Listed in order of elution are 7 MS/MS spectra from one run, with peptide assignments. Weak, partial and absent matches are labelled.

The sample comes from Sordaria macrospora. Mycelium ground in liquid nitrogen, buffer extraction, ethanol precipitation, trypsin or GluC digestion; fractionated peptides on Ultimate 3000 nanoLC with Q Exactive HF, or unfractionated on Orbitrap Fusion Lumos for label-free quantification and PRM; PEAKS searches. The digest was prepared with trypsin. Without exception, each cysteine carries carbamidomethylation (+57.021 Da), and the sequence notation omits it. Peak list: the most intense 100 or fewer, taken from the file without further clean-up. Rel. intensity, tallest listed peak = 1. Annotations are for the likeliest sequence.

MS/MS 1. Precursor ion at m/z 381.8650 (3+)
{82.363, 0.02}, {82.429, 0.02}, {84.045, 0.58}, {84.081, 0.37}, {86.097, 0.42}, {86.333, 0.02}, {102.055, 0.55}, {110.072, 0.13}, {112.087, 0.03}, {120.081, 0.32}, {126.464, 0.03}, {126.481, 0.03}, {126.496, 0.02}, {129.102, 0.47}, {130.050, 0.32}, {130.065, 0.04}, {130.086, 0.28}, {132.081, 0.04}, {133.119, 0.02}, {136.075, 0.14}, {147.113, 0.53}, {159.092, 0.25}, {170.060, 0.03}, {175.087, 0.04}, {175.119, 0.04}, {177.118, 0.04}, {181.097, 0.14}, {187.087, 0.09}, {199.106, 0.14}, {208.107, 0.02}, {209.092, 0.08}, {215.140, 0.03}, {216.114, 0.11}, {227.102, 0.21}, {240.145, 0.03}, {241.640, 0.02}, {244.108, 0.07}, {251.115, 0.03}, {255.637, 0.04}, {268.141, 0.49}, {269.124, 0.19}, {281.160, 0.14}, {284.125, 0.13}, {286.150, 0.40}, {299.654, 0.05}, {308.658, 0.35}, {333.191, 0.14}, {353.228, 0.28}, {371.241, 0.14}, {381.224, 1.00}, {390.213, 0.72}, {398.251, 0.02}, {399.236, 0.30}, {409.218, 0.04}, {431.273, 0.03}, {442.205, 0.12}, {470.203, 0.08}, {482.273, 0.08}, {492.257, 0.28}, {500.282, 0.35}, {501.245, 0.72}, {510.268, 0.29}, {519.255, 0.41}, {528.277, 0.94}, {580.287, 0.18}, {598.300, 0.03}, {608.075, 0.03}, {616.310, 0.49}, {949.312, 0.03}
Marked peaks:
ion	m/z
y1	147.113
y2	333.191
y3	390.213
y4	519.255
y5	616.310
y5++	308.658
b2	286.150
b3	399.236
b4	528.277
y1-H2O	129.102
y1-NH3	130.086
y4-H2O	501.245
y5-H2O	598.300
y5-H2O++	299.654
b2-H2O	268.141
b2-NH3	269.124
b4-H2O	510.268
b4-H2O++	255.637
a1	102.055
a3	371.241
a4	500.282
int(EP-CO)	199.106
int(EP-H2O)	209.092
int(GW-CO)	216.114
int(EP)	227.102
int(GW)	244.108
int(PEG)	284.125
int(PEGW)	470.203
imm E-H2O	84.045
imm K-NH3	84.081
imm L/I	86.097
imm R-NH3	112.087
imm W	159.092
Rank 1: ERLEPEGWK
Confidence in the match: 99%
Other contenders: none found
Explained intensity: 73% | Backbone bonds with an ion: 7 of 8 | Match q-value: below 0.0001

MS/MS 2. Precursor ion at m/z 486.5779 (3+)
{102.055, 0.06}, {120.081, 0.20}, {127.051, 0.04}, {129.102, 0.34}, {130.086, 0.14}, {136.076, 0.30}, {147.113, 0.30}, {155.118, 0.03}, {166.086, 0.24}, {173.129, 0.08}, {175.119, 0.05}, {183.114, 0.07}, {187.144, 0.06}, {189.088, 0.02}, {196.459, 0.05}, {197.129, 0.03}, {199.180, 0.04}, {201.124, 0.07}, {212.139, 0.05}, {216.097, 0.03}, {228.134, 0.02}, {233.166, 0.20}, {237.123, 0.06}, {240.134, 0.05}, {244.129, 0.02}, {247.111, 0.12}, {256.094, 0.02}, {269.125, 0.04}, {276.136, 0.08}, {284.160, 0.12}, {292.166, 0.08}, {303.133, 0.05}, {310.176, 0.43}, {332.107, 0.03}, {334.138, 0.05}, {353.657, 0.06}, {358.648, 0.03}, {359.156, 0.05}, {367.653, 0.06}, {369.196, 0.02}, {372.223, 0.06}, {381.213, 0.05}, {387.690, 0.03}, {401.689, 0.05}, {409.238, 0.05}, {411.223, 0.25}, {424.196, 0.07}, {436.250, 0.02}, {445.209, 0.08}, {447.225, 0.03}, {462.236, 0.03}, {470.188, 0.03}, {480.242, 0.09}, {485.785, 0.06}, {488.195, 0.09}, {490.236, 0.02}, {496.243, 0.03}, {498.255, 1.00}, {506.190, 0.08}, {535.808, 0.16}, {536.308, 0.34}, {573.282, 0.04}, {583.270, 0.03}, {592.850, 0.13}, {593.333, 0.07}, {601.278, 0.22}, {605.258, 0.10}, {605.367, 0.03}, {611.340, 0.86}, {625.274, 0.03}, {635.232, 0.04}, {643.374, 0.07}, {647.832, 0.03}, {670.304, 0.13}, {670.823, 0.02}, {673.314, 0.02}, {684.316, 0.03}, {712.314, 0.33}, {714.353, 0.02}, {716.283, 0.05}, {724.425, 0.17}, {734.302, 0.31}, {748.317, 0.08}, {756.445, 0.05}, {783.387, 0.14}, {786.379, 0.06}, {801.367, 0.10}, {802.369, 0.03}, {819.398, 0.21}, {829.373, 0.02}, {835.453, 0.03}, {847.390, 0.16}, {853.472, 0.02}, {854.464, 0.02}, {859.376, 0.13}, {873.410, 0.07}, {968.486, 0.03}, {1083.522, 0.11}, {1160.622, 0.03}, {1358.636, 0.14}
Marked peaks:
ion	m/z
y1	147.113
y2	310.176
y3	411.223
y4	498.255
y5	611.340
y6	724.425
y7	853.472
y8	968.486
y9	1083.522
y11	1358.636
b2	247.111
b4	490.236
b5	605.258
b5++	303.133
b6	734.302
b6++	367.653
b7	847.390
b7++	424.196
y1-H2O	129.102
y1-NH3	130.086
y2-H2O	292.166
y4-H2O	480.242
y5-H2O	593.333
y7-H2O	835.453
y11-H2O++	670.823
b2-CH4SO	183.114
b6-CH4SO	670.304
b6-H2O	716.283
b6-H2O++	358.648
b7-CH4SO	783.387
b7-H2O	829.373
a4	462.236
int(LS-CO)	173.129
int(ST)	189.088
int(LS)	201.124
int(KD)	244.129
int(M(ox)K)	276.136
int(KDD)	359.156
int(KDDE)	488.195
int(M(ox)KDD)	506.190
imm E	102.055
imm Y	136.076
Rank 1: VM(ox)KDDELLSTYK
Confidence in the match: 99%
Other contenders: none found
Explained intensity: 60% | Backbone bonds with an ion: 11 of 11 | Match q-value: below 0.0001

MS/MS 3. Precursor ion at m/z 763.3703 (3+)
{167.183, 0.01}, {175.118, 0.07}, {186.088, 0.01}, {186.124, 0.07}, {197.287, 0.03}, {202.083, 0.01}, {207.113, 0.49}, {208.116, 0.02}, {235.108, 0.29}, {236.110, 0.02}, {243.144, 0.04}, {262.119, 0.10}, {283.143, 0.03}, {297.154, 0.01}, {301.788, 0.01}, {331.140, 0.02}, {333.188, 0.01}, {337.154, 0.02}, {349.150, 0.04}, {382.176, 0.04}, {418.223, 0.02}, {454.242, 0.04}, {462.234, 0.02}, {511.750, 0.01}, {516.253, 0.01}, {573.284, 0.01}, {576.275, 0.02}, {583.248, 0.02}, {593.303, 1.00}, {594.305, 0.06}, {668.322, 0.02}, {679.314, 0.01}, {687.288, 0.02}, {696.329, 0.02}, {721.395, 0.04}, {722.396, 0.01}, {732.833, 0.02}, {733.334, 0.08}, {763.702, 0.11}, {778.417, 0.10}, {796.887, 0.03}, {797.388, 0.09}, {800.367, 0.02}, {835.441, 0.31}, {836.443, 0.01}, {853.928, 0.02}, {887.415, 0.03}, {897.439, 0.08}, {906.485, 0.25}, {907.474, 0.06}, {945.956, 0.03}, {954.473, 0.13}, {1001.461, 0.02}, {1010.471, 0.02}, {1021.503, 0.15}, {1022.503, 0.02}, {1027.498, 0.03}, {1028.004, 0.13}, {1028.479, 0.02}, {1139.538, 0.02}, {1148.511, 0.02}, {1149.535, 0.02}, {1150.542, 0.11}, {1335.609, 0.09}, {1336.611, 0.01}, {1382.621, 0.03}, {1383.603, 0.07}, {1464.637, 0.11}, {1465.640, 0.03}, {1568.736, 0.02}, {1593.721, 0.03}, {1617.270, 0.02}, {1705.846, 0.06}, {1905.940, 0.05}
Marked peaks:
ion	m/z
y1	175.118
y3	333.188
y5	593.303
y5++	297.154
y6	721.395
y7	778.417
y8	835.441
y8++	418.223
y9	906.485
y10	1021.503
y11	1150.542
y13	1335.609
y13++	668.322
y14++	732.833
y15++	796.887
y16	1705.846
y19++	1027.498
b2	235.108
b3	382.176
b5	583.248
b6	696.329
b12	1382.621
y5-NH3	576.275
b6-NH3	679.314
a2	207.113
int(GQ)	186.088
int(GK)	186.124
int(NS)	202.083
int(GGK)	243.144
int(FN)	262.119
int(FNS-H2O)	331.140
int(FNS)	349.150
int(FNSL)	462.234
a2 M+1	208.116
b2 M+1	236.110
y5 M+1	594.305
y6 M+1	722.396
y8 M+1	836.443
y10 M+1	1022.503
y13 M+1	1336.611
Rank 1: AYFNSLKEGQEDAGGKPYSAR
Confidence in the match: 99%
Other contenders: none found
Explained intensity: 73% | Backbone bonds with an ion: 15 of 20 | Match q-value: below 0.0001

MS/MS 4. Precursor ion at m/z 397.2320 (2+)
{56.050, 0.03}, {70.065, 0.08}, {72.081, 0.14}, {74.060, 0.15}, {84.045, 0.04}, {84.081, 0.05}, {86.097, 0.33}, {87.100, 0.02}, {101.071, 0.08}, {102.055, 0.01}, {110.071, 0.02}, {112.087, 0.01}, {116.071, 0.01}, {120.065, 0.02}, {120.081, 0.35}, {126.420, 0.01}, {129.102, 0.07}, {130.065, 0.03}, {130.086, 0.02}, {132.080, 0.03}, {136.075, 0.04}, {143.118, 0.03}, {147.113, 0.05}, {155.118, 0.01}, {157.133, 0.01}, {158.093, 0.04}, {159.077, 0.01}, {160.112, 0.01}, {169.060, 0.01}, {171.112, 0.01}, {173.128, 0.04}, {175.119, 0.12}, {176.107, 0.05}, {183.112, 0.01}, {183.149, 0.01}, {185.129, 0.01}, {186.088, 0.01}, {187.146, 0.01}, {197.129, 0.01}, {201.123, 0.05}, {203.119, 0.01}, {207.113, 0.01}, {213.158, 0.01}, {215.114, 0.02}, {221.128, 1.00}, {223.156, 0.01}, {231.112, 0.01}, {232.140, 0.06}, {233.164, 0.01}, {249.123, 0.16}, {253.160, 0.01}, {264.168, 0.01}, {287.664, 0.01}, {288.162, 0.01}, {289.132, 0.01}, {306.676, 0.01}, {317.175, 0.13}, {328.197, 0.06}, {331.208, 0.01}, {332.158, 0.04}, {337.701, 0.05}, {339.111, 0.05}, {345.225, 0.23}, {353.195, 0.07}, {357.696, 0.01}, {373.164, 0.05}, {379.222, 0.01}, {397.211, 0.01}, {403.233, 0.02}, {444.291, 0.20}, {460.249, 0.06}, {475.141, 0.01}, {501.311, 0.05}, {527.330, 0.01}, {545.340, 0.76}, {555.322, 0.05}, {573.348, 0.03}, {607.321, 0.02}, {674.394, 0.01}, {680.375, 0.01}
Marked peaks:
ion	m/z
y1	175.119
y2	232.140
y3	345.225
y4	444.291
y5	545.340
b2	249.123
y1-NH3	158.093
y2-NH3	215.114
y3-NH3	328.197
y5-H2O	527.330
y5-H2O++	264.168
y6-H2O	674.394
y6-H2O++	337.701
b2-H2O	231.112
b3-H2O	332.158
a1	74.060
a2	221.128
int(LG-CO)	143.118
int(LG)	171.112
int(TV-CO)	173.128
int(TV-H2O)	183.112
int(TV)	201.123
int(VL)	213.158
imm V	72.081
imm L/I	86.097
imm R-NH3	112.087
imm F	120.081
imm L/I M+1	87.100
Rank 1: TFTVLGR
Confidence in the match: 99%
Other contenders: none found
Explained intensity: 73% | Backbone bonds with an ion: 5 of 6 | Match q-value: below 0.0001

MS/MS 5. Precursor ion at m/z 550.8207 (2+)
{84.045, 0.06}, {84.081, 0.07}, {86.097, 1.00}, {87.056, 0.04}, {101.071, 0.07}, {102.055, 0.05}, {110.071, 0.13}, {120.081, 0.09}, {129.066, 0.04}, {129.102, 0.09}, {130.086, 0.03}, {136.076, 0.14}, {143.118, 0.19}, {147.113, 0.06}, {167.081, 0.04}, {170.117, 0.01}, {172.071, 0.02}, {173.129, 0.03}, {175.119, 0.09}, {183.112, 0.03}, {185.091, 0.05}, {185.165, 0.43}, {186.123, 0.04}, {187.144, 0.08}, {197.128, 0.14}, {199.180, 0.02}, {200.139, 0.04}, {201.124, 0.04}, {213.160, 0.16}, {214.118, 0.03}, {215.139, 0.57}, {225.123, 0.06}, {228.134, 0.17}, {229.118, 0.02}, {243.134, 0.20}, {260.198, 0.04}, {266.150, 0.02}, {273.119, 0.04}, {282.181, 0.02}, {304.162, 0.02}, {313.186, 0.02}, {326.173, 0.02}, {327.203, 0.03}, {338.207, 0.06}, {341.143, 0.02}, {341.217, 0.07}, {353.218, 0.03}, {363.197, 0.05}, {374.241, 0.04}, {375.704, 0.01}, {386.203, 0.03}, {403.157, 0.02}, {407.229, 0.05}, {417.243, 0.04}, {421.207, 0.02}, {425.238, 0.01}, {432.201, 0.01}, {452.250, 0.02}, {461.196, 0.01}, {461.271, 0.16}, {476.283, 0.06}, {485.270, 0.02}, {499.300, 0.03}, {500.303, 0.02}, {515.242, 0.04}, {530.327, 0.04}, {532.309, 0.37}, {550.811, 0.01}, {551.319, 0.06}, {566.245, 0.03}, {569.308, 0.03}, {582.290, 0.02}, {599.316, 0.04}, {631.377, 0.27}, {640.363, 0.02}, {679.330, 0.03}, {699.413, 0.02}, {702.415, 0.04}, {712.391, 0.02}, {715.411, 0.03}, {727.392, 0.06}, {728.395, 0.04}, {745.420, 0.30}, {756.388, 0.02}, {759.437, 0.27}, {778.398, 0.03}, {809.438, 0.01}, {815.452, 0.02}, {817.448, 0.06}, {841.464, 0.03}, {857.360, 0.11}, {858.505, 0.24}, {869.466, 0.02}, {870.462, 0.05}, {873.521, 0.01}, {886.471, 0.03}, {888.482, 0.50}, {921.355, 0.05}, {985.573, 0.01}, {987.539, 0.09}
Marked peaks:
ion	m/z
y1	147.113
y2	260.198
y3	374.241
y4	461.271
y5	532.309
y6	631.377
y7	745.420
y8	858.505
b2	243.134
b6	640.363
b7	727.392
y1-H2O	129.102
y1-NH3	130.086
b2-H2O	225.123
b3-H2O	338.207
b4-H2O	452.250
a1	102.055
a2	215.139
int(NV-CO)	186.123
int(LN-CO)	200.139
int(NV)	214.118
int(LN)	228.134
int(ASN)	273.119
int(LNV)	327.203
int(ILN)	341.217
int(ASNI)	386.203
imm E-H2O	84.045
imm K-NH3	84.081
imm L/I	86.097
imm N	87.056
b7 M+1	728.395
Rank 1: EILNVASNIK
Confidence in the match: 99%
Other contenders: none found
Explained intensity: 51% | Backbone bonds with an ion: 8 of 9 | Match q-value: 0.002
Apparently also in the isolation window: IVEGATLLER, charge 2, m/z 550.82; its peaks: y1 175.119, b2 213.160, y2 304.162, y3 417.243, y4 530.327, y6 702.415, y7 759.437, y8 888.482

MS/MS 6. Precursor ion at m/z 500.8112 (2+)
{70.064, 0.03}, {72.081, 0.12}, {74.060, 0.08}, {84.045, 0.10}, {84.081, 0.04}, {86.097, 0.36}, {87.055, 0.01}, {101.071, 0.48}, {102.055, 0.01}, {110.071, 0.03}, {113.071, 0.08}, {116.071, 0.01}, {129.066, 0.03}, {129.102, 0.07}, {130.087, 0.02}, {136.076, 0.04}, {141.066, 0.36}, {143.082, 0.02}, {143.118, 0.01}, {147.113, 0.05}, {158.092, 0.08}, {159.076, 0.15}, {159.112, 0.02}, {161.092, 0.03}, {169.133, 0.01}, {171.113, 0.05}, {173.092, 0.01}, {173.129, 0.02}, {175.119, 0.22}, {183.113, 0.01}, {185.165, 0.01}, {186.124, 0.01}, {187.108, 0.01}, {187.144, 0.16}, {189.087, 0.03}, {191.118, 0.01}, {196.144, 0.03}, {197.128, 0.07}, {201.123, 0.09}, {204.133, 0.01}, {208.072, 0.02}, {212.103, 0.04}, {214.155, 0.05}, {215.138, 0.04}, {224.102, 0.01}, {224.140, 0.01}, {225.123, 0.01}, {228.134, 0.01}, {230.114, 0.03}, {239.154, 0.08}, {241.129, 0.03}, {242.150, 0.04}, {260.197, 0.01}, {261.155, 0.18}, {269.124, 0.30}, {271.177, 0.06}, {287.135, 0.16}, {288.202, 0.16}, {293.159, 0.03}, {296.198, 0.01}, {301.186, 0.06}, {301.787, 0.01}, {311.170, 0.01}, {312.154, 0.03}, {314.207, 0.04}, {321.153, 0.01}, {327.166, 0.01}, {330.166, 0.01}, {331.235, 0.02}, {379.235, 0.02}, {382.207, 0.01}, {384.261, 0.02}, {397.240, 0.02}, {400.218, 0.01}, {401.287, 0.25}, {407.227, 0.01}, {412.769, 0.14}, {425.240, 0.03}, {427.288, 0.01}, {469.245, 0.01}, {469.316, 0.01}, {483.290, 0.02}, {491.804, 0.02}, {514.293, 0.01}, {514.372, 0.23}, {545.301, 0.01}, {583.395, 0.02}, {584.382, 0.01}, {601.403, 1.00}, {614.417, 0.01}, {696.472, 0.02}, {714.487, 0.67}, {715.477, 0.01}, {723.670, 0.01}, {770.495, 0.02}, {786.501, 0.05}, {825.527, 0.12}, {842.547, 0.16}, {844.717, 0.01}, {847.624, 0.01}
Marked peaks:
ion	m/z
y1	175.119
y2	288.202
y3	401.287
y5	601.403
y6	714.487
y7	842.547
b2	159.076
b3	287.135
b4	400.218
y1-NH3	158.092
y2-NH3	271.177
y3-NH3	384.261
y5-H2O	583.395
y5-NH3	584.382
y6-H2O	696.472
y7-H2O++	412.769
b2-H2O	141.066
b3-H2O	269.124
b4-H2O	382.207
prec-H2O++	491.804
int(LS-CO)	173.129
int(LS-H2O)	183.113
int(LS)	201.123
int(QL-CO)	214.155
int(QL)	242.150
int(LLS-H2O)	296.198
int(LLS)	314.207
int(LLSL)	427.288
imm Q-NH3	84.045
imm L/I	86.097
imm Q	101.071
Rank 1: SAQLLSLLR
Confidence in the match: 75%
Other contenders: none found

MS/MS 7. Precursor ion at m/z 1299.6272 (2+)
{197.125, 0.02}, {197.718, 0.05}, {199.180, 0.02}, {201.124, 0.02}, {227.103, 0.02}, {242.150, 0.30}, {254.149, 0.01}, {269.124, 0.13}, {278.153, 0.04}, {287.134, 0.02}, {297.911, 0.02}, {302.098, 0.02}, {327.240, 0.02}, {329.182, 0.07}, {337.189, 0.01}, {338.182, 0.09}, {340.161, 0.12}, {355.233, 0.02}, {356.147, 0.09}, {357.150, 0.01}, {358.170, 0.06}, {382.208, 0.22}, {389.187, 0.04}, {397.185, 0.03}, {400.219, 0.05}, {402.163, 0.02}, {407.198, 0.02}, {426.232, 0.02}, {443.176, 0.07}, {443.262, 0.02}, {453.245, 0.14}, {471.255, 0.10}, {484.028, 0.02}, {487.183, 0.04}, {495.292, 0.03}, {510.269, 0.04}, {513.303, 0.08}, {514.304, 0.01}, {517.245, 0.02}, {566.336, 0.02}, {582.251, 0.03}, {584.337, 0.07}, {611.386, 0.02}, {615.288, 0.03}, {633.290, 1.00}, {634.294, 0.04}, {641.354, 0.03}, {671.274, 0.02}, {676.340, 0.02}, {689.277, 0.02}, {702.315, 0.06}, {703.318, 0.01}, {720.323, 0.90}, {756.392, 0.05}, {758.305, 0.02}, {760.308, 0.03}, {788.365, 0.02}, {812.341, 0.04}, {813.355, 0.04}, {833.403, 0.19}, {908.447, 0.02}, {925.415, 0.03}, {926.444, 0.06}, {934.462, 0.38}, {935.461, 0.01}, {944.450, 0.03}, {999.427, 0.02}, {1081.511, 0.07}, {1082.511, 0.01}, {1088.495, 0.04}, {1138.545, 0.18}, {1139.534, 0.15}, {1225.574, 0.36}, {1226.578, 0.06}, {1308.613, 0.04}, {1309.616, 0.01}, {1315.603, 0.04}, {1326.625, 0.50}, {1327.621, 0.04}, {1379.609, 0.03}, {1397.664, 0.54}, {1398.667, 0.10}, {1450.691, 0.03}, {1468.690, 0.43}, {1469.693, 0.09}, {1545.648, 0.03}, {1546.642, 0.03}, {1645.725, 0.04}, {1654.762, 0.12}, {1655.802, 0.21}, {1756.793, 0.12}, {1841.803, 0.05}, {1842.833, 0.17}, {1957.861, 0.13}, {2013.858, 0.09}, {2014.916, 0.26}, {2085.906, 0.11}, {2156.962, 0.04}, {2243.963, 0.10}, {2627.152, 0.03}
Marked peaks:
ion	m/z
y2	278.153
y3	407.198
y5	633.290
y6	720.323
y7	833.403
y8	934.462
y9	1081.511
y10	1138.545
y11	1225.574
y12	1326.625
y13	1397.664
y14	1468.690
y15	1654.762
y17	1842.833
y18	1957.861
y19	2014.916
y20	2085.906
y21	2156.962
b3	242.150
b4	355.233
b6	513.303
b7	584.337
b8	641.354
b9	756.392
b11	944.450
y3-H2O	389.187
y5-H2O	615.288
y6-H2O	702.315
y12-H2O	1308.613
y14-H2O	1450.691
y19-NH3++	999.427
b6-H2O	495.292
b7-H2O	566.336
b11-H2O	926.444
a4	327.240
int(IS)	201.124
int(PE)	227.103
int(SAAG)	287.134
int(PEE)	356.147
int(SPEE)	443.176
int(PEEM)	487.183
int(PEE) M+1	357.150
b6 M+1	514.304
y5 M+1	634.294
y6-H2O M+1	703.318
y8 M+1	935.461
y9 M+1	1082.511
y11 M+1	1226.578
y12-H2O M+1	1309.616
y12 M+1	1327.621
y13 M+1	1398.667
y14 M+1	1469.693
Rank 1: GAIISAAGDSTWAATSGFTLSPEEMK
Confidence in the match: 99%
Other contenders: none found
Explained intensity: 73% | Backbone bonds with an ion: 20 of 25 | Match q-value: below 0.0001